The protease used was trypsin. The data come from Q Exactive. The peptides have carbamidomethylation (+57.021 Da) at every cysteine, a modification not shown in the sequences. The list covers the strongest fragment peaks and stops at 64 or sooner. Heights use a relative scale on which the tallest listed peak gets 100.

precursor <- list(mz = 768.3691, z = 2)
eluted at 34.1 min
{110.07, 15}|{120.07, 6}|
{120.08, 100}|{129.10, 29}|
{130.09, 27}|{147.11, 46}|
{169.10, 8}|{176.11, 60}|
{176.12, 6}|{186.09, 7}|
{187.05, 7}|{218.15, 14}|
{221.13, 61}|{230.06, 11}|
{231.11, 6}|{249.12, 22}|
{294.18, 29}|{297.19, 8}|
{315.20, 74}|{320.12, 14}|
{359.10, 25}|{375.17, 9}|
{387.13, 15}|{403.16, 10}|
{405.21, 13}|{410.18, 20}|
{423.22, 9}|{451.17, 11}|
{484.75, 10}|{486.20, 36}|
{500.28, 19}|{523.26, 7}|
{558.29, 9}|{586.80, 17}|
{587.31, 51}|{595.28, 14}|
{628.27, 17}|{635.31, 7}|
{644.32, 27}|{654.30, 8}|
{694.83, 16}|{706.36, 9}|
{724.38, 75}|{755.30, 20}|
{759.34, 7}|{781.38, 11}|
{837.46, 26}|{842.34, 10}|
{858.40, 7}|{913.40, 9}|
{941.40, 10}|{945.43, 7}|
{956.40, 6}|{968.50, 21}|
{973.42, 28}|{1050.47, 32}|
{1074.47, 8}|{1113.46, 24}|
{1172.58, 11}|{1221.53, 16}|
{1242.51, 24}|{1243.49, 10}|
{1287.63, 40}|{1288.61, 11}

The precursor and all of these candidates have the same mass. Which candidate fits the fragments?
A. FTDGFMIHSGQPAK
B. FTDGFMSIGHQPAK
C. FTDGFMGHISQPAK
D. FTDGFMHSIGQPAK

Answer: A
Matching the b and y ions to the spectrum gives 17 for A, 15 for B, 14 for C and 15 for D.

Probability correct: 0.99
Ions assigned: imm(H) at 110.07, imm(F) at 120.08, y(1)-H2O at 129.10, y(1)-NH3 at 130.09, y(1) at 147.11, int. PA at 169.10, y(2) at 218.15, a(2) at 221.13, b(2)-H2O at 231.11, b(2) at 249.12, y(3)-H2O at 297.19, y(3) at 315.20, int. DGF at 320.12, b(4)-H2O at 403.16, int. HSGQ at 410.18, int. DGFM at 451.17, y(9)(2+) at 484.75, y(5) at 500.28, y(10)(2+) at 558.29, y(11)(2+) at 586.80, y(6) at 587.31, y(12)-H2O(2+) at 635.31, y(12)(2+) at 644.32, y(13)(2+) at 694.83, y(7)-H2O at 706.36, y(7) at 724.38, y(8) at 837.46, y(9) at 968.50, y(11) at 1172.58, b(11) at 1221.53, y(12) at 1287.63
Likely interfering peptide: MGAEVPGDSVGDEFK [z=2] - y(2) at 294.18, y(3) at 423.22, y(5) at 595.28, y(7) at 781.38, y(10) at 1050.47